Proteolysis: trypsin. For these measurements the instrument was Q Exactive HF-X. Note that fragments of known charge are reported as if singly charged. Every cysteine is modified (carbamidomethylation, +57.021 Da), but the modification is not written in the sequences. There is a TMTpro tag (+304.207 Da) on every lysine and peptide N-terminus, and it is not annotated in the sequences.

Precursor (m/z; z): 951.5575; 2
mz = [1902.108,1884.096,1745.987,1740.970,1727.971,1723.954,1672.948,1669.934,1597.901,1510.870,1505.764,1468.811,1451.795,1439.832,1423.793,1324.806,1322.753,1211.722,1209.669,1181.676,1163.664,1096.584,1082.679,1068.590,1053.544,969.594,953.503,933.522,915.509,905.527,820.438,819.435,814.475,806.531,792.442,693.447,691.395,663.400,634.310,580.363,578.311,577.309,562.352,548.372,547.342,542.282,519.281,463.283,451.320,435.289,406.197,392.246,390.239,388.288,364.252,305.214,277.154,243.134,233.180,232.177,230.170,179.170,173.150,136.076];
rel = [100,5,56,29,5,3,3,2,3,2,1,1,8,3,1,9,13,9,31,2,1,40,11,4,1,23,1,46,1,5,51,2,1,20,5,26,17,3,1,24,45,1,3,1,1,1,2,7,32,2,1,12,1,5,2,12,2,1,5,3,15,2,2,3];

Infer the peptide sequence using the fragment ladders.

Charge 2+ and m/z 951.5575 put the neutral mass of the precursor at 1901.100 Da.

The y series is read from the C-terminus and starts from water plus a proton (19.018):
y1 451.320: +432.302 = K(+304.21)
y2 580.363: +129.043 = E
y3 693.447: +113.084 = L/I
y4 806.531: +113.084 = L/I
y5 969.594: +163.063 = Y
y6 1082.679: +113.085 = L/I
y7 1211.722: +129.043 = E
y8 1324.806: +113.084 = L/I
y9 1439.832: +115.026 = D
y10 1510.870: +71.038 = A
What is left from the last y ion to MH+: 391.24 = S with the terminal +304.21

The b series is read from the N-terminus and starts from a proton (1.007):
b1 392.246: +391.239 = S with the terminal +304.21
b2 463.283: +71.037 = A
b3 578.311: +115.028 = D
b4 691.395: +113.084 = L/I
b5 820.438: +129.043 = E
b6 933.522: +113.084 = L/I
b7 1096.584: +163.062 = Y
b8 1209.669: +113.085 = L/I
b9 1322.753: +113.084 = L/I
b10 1451.795: +129.042 = E
Final b -> MH+ less water: 432.30 = K(+304.21)

Result: SADIEIYLLEK, 1901.101 Da (calculated). The ladders do not distinguish L from I.

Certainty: 99%
Peak labels:
imm. Y	136.076
internal IE	243.134
internal IY	277.154
whole tag	305.214
a1	364.252
internal IYL	390.239
b1	392.246
internal EIY	406.197
a2	435.289
y1	451.320
b2	463.283
internal IEIY	519.281
y2-H2O	562.352
b3	578.311
y2	580.363
a4	663.400
b4	691.395
y3	693.447
a5	792.442
y4	806.531
b5	820.438
a6	905.527
b6-H2O	915.509
b6	933.522
y5	969.594
a7	1068.590
y6	1082.679
b7	1096.584
a8	1181.676
b8	1209.669
y7	1211.722
b9	1322.753
y8	1324.806
a10	1423.793
y9	1439.832
b10	1451.795
y10	1510.870
precursor	1902.108